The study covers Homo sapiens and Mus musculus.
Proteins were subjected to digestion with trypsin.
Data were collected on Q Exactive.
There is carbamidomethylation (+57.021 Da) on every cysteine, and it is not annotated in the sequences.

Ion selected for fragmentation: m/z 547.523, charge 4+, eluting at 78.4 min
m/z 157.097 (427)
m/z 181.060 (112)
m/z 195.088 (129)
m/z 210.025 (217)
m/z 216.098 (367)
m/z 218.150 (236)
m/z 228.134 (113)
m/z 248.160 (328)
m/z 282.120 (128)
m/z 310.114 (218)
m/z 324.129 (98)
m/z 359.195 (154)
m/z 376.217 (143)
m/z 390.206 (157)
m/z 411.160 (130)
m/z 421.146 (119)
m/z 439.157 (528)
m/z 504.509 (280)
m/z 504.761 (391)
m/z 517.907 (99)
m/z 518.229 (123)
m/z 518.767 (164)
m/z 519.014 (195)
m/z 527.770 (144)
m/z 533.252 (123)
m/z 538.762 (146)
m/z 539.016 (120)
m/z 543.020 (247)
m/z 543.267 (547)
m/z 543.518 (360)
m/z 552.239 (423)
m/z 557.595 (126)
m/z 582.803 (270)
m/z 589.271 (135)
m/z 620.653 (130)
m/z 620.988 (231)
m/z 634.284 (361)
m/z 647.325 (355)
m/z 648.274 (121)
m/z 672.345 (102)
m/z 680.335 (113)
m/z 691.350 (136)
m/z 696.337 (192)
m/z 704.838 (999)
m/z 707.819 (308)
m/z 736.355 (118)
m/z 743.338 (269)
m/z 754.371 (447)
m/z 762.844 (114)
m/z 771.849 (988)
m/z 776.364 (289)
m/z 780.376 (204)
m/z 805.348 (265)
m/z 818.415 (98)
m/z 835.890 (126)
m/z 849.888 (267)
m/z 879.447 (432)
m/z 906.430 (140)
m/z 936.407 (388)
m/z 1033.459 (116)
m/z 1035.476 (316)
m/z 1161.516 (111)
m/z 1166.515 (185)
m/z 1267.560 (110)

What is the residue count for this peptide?
The peptide has 18 residues.

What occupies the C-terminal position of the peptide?
That is lysine (K).

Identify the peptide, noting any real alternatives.
N[+0.9840]GHEIKVDEERENFLQTK [95%]

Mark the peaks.
704.838 is y(11)^2; 543.267 is p-NH3^4; 439.157 is b(4); 754.371 is y(12)^2; 552.239 is b(5); 504.761 is y(16)^4 M+1; 543.518 is p-NH3^4 M+1; 647.325 is y(10)^2; 248.160 is y(2); 504.509 is y(16)^4; 582.803 is y(9)^2; 849.888 is b(14)^2; 543.020 is p-H2O^4; 310.114 is b(3); 519.014 is y(17)^4 M+1; 518.767 is y(17)^4; 390.206 is b(7)^2; 359.195 is y(3)-NH3; 376.217 is y(3); 906.430 is b(15)^2; 691.350 is y(17)^3; 411.160 is a(4); 195.088 is int GH; 282.120 is a(3); 421.146 is b(4)-H2O; 680.335 is b(6); 672.345 is y(16)^3; 517.907 is b(13)^3; 324.129 is int GHE; 818.415 is y(13)^2